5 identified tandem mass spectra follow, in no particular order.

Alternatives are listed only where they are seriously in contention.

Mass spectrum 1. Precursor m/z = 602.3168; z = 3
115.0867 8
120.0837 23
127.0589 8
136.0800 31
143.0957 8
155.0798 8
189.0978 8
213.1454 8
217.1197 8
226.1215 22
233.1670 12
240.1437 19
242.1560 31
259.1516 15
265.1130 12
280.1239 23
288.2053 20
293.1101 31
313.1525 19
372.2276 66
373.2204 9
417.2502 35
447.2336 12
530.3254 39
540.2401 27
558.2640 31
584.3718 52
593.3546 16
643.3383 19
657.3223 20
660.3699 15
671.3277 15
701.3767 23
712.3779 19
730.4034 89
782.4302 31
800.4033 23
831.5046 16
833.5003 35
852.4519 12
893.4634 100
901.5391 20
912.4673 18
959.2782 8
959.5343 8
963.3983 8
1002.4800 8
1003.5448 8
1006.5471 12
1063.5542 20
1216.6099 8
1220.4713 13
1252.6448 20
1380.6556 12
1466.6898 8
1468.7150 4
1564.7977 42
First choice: AAVPSGASTGIYEALELR
Confidence: good
Fragment matches:
mz,ion
115.0867,a2
242.1560,b3
288.2053,y2
313.1525,PSGA internal
417.2502,y3
447.2336,y7++
530.3254,y4
712.3779,y6-H2O
730.4034,y6
893.4634,y7
912.4673,b11
1006.5471,y8
1063.5542,y9
1466.6898,y14

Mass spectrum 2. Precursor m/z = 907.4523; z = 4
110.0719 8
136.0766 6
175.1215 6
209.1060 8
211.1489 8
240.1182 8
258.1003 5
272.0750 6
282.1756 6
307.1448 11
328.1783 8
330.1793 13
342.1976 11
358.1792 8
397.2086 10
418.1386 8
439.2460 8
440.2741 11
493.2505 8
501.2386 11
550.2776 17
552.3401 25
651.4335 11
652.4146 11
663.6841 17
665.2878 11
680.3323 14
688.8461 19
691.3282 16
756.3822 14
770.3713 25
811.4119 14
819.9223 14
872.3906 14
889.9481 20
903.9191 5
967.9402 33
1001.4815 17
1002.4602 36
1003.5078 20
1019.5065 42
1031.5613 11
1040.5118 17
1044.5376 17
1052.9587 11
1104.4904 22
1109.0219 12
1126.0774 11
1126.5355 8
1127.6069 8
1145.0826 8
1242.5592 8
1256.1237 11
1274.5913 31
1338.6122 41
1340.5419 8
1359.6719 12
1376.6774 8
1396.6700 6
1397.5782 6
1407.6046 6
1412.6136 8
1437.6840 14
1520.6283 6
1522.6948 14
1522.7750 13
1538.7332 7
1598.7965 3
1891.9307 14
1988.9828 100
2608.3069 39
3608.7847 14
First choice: QC[Carbamidomethyl]IVAHPVNPPYYVPLVELVPHPETAPATM[Oxidation]DR
Confidence: good
Fragment matches:
mz,ion
110.0719,immonium H
136.0766,immonium Y
175.1215,y1
209.1060,AH internal
272.0750,b2-NH3
342.1976,LVE internal
358.1792,PPY internal
501.2386,b4
550.2776,b10-NH3++
552.3401,PLVEL internal
663.6841,y18+++
680.3323,b12-NH3++
688.8461,b12++
691.3282,b6-H2O
770.3713,b13++
811.4119,b14-NH3++
819.9223,b14++
889.9481,y16++
1001.4815,b9-H2O
1002.4602,b9-NH3
1019.5065,b9
1040.5118,y10-CH4SO
1044.5376,y19++
1104.4904,y10
1126.0774,y20++
1145.0826,b20++
1256.1237,y22++
1338.6122,y12
1359.6719,b12-NH3
1376.6774,b12
1437.6840,y13
1522.6948,b13-NH3
1891.9307,y17
1988.9828,y18
2608.3069,y23

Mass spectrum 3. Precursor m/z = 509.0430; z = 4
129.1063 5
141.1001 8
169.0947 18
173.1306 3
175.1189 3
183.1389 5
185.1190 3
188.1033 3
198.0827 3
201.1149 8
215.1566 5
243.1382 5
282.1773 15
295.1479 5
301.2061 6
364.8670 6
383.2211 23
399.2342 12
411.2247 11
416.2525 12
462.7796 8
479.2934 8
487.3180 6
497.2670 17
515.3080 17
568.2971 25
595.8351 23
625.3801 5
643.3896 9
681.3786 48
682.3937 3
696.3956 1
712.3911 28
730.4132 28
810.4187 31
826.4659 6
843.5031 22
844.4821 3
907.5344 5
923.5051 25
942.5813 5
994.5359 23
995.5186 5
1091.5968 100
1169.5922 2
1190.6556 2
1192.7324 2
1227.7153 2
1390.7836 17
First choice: KISSVQSIVPALEIANAHR
Confidence: firm
Fragment matches:
mz,ion
141.1001,PA-CO internal
169.0947,PA internal
175.1189,y1
243.1382,LE internal
282.1773,PAL internal
295.1479,y2-NH3
383.2211,y3
399.2342,b4-NH3
411.2247,PALE internal
416.2525,b4
462.7796,b9-H2O++
487.3180,a5
497.2670,y4
515.3080,b5
568.2971,y5
595.8351,y11++
625.3801,b6-H2O
643.3896,b6
681.3786,y6
682.3937,y6 13C
712.3911,b7-H2O
730.4132,b7
810.4187,y7
826.4659,b8-NH3
843.5031,b8
844.4821,y16-NH3++
923.5051,y8
942.5813,b9
994.5359,y9
1091.5968,y10
1190.6556,y11
1390.7836,y13

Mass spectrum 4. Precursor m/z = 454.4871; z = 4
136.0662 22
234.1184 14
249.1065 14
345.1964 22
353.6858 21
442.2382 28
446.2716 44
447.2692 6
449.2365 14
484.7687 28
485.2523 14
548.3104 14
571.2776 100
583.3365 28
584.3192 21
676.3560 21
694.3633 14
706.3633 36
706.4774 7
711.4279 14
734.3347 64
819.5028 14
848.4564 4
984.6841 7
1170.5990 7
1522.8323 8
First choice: ARVDEYLAWQHTGLR
Confidence: firm
Fragment matches:
mz,ion
442.2382,b4
446.2716,y4
447.2692,y4 13C
449.2365,y7++
484.7687,y8++
571.2776,b5
583.3365,y5
676.3560,b11-H2O++
694.3633,y6-NH3
734.3347,b6

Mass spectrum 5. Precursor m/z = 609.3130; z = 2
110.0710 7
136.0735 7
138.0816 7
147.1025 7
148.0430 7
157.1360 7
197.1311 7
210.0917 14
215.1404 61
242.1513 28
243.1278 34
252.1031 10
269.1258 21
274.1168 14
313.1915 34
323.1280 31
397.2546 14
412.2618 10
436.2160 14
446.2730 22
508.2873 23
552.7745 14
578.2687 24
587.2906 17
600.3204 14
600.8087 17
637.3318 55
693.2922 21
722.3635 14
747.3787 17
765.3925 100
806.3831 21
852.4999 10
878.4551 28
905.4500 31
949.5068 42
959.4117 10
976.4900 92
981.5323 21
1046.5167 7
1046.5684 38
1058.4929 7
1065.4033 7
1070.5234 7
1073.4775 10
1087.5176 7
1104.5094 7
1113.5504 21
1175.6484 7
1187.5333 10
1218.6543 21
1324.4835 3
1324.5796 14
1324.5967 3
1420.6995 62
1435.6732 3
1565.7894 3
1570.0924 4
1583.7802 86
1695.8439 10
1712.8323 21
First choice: IQAVIDSGVC[Carbamidomethyl]R
Confidence: good
Fragment matches:
mz,ion
242.1513,b2
313.1915,b3
412.2618,b4
552.7745,y10++
578.2687,y5
600.3204,prec-H2O++
600.8087,prec-NH3++
693.2922,y6
806.3831,y7
905.4500,y8
976.4900,y9
1087.5176,y10-NH3
Another precursor seems to contribute: LEYGGMGHEVQVEHIK [z=3] - y3 397.2546, y7 852.4999, y8 981.5323, b10 1073.4775, y13 1420.6995, y14 1583.7802

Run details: The enzyme used for digestion was trypsin.